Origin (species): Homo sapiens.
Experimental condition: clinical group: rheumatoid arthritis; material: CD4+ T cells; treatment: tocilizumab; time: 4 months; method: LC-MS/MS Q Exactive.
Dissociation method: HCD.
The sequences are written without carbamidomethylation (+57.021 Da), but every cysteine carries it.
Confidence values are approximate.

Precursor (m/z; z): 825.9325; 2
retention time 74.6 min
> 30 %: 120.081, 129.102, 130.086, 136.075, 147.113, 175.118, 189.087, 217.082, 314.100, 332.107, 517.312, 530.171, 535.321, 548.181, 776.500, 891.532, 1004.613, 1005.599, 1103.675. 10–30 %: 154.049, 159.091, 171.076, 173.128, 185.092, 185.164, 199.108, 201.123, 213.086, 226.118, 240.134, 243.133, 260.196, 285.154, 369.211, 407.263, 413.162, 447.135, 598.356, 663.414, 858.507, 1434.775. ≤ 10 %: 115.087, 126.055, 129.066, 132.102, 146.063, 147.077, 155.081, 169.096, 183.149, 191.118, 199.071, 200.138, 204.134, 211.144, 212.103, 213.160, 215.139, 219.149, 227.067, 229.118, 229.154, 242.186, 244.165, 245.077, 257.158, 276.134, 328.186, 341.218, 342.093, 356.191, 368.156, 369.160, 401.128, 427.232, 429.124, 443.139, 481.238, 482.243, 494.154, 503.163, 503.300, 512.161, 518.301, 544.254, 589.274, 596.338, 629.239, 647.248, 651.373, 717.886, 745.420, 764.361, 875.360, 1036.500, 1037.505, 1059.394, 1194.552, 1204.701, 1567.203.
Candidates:
1. SEDDTVLDLKQFLK (prob. 99%)
Precursor error: -0.5 ppm | Share of listed intensity explained: 66% | Protein match: Ubiquitin-like domain-containing CTD phosphatase 1 (UBLCP1, Q8WVY7) | Protein positions: 20-33 | Taxon: Homo sapiens | Neutral mass: 1649.850 Da | Order not fixed by the main ion series: S1-E2
Matched peaks: y1-H2O 129.10 | a2 189.09 | b2 217.08 | y8 1004.61 | b3 332.11 | Imm-F 120.08 | y1 147.11 | y7 891.53 | y1-NH3 130.09 | y4 535.32 | b3-H2O 314.10 | b5-H2O 530.17 | b5 548.18 | y4-H2O 517.31 | y6 776.50 | y9 1103.68 | b4 447.14 | int(TV) 201.12 | y2 260.20 | y3 407.26 | y5 663.41 | y12 1434.78 | int(TV-CO) 173.13 | int(VL-CO) 185.16 | y4-NH3 518.30 | b6 647.25 | b4-H2O 429.12 | int(QF) 276.13 | y11-H2O++ 651.37 | b8 875.36 | y2-H2O 242.19 | int(VLD) 328.19 | int(LD) 229.12 | y12++ 717.89 | int(KQ) 257.16 | int(VL) 213.16 | int(ED-H2O) 227.07 | b6-H2O 629.24 | int(ED) 245.08 | b2-H2O 199.07